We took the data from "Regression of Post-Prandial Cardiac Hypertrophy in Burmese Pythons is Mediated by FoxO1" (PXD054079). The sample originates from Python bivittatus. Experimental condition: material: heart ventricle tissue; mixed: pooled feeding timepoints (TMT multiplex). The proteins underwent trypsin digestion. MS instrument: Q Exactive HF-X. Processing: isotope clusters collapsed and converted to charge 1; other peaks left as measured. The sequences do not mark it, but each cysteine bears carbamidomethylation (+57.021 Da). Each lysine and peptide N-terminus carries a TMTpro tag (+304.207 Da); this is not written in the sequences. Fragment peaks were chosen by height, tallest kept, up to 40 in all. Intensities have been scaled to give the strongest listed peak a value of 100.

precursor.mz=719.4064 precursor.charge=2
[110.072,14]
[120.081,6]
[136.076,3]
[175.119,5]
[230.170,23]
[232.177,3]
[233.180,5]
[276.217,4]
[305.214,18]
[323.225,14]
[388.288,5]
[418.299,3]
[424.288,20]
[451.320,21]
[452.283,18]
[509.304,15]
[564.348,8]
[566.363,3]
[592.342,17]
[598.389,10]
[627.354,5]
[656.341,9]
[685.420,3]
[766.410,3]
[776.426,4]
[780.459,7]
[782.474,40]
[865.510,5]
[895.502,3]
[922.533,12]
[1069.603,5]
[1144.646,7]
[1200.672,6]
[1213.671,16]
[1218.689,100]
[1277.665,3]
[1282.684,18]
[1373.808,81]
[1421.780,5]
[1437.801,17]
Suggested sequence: FGM[Oxidation]PSFK
Est. probability: 99%
Modified residues: oxidation on M3; Chemical formula: C55[13C]14H106N10[15N]4O16S; Error: -0.0 ppm; Bonds covered: 6 of 6; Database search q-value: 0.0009; Source protein: LOW QUALITY PROTEIN: neuroblast differentiation-associated protein AHNAK-like (LOC103063636, A0A9F5N5L0); Taxon: Python bivittatus; Order not fixed by the main ion series: none
Peak labels: y4 = 782.474, y1 = 451.320, a1 = 424.288, tag ion = 305.214, b1 = 452.283, precursor = 1437.801, b3-CH4SO = 592.342, b2 = 509.304, y6-CH4SO = 922.533, y2 = 598.389, b3 = 656.341, F immonium = 120.081, y5-CH4SO = 865.510, b5-CH4SO = 776.426, y3 = 685.420